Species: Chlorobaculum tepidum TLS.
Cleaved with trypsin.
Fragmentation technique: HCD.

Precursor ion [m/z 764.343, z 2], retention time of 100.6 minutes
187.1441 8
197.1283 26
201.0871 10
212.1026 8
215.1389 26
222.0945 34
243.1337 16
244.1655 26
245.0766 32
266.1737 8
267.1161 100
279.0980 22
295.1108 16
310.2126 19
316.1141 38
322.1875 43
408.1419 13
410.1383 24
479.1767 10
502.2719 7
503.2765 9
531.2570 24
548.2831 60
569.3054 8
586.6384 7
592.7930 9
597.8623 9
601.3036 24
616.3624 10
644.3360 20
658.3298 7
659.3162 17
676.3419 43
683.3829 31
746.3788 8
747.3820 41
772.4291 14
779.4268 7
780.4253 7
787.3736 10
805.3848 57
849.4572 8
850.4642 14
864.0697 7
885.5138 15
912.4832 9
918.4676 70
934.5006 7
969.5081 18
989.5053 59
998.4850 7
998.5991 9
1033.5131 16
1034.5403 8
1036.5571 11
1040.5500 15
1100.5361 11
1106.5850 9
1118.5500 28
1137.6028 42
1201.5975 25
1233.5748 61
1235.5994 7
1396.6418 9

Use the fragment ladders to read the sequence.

Since the precursor at m/z 764.343 has charge 2+, its neutral mass is 1526.671 Da.

For the y series, read from the C-terminus and start from water plus a proton (19.018):
y2 322.1875: +303.1697 = maybe F + R; order not shown
y4 548.2831: +226.0956 = maybe E + P; order not shown
y5 676.3419: +128.0588 = Q
y6 805.3848: +129.0429 = E
y7 918.4676: +113.0828 = L/I
y8 989.5053: +71.0377 = A
y9 1118.5500: +129.0447 = E
y10 1233.5748: +115.0248 = D
y11 1396.6418: +163.0670 = Y
From: last y ion; to: whole peptide (MH+); difference: 131.04 = M

Beginning at a proton (1.007), read the b ions from the N-terminus:
b2 295.1108: +294.1035 = maybe F + M(+15.99), or M + Y; order not shown
b3 410.1383: +115.0275 = D

What the steps support is MYDEALEQ{226.0956}{303.1697}; they leave the rest open. I and L are not distinguished.

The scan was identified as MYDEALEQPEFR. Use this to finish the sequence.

226.0956: PE, 226.095 by calculation
303.1697: FR, 303.170 by calculation
Whole peptide: calculated 1526.671 Da, measured 1526.671.

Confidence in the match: confident
Peak identities: y2 (322.1875) | y4 (548.2831) | y5 (676.3419) | y6 (805.3848) | y7 (918.4676) | y8 (989.5053) | y9 (1118.5500) | y10 (1233.5748) | y11 (1396.6418) | b2 (295.1108) | b3 (410.1383) | y4-NH3 (531.2570) | y5-H2O (658.3298) | y5-NH3 (659.3162) | y6-H2O (787.3736) | y9-H2O (1100.5361) | a2 (267.1161) | internal-EA (201.0871) | internal-LE-CO (215.1389) | internal-LE (243.1337) | internal-DE (245.0766) | internal-YD (279.0980) | internal-DEA (316.1141) | internal-YDE (408.1419) | internal-YDEA (479.1767)